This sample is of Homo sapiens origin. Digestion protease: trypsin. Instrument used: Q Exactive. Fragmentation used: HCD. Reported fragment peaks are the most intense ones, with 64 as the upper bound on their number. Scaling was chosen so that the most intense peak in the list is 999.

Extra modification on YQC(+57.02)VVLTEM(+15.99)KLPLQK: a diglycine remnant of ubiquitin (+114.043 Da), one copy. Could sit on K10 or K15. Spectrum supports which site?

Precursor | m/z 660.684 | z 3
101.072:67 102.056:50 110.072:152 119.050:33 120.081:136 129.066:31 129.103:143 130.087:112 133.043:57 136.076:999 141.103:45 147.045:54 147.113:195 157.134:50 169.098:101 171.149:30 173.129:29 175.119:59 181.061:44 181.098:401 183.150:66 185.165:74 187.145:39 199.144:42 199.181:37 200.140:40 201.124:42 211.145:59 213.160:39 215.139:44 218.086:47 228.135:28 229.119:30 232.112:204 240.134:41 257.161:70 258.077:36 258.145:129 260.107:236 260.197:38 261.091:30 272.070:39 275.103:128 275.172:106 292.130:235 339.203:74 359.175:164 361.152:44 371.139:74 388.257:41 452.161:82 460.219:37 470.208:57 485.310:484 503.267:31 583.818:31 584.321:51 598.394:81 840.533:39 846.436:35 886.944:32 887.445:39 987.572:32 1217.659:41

Fits K10, not K15: y1 at 147.113, y2 at 275.172 and y4 at 485.310. K10 bears the modification, and the peptide is YQC(+57.02)VVLTEM(+15.99)K(+114.04)LPLQK.

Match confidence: almost certain, 99%
Ions assigned:
147.113 → y1
275.172 → y2
388.257 → y3
485.310 → y4
598.394 → y5
840.533 → y6
987.572 → y7
1217.659 → y9
292.130 → b2
452.161 → b3
129.103 → y1-H2O
130.087 → y1-NH3
257.161 → y2-H2O
258.145 → y2-NH3
275.103 → b2-NH3
171.149 → VV-CO internal
183.150 → LP-CO internal
185.165 → VL-CO internal
187.145 → LT-CO internal
199.144 → VV internal
211.145 → LP internal
213.160 → VL internal
215.139 → LT internal
232.112 → C(+57.02)V-CO internal
260.107 → C(+57.02)V internal
339.203 → PLQ internal
359.175 → C(+57.02)VV internal
503.267 → M(+15.99)K(+114.04)L internal
101.072 → imm(Q)
102.056 → imm(E)
133.043 → imm(C(cam))
136.076 → imm(Y)